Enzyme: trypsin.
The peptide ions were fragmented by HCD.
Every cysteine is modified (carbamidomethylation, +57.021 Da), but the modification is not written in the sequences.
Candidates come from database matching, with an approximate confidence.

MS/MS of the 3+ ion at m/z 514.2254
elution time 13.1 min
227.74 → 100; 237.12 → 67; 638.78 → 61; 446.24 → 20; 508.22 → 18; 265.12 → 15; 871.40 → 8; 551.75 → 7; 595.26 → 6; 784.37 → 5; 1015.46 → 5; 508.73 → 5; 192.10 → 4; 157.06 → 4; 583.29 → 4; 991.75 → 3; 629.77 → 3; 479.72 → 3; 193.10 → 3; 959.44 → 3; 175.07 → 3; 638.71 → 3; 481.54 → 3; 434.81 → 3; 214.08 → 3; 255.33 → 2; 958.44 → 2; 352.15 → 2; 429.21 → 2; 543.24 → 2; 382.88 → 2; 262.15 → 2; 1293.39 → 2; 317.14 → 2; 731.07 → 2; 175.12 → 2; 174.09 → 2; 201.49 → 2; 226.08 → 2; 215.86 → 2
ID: TYSSSGSSGGSHPSSR
Posterior probability: 99%
Close rivals: n/a
Modified residues: none
Mass error: -0.4 ppm
Share of listed intensity explained: 62%
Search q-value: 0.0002
Measured neutral mass: 1539.654 Da
Order not fixed by the main ion series: T1-Y2, G9-S11, P13-S14
Fragment annotation: 157.06 = int SS-H2O, 175.07 = int SS, 175.12 = y1, 237.12 = a2, 262.15 = y2, 265.12 = b2, 352.15 = b3, 429.21 = y4-NH3, 446.24 = y4, 479.72 = y10²⁺, 508.22 = y11²⁺, 543.24 = y12-NH3²⁺, 551.75 = y12²⁺, 583.29 = y5, 595.26 = y13²⁺, 629.77 = y14-H2O²⁺, 638.78 = y14²⁺, 784.37 = y8, 871.40 = y9, 1015.46 = y11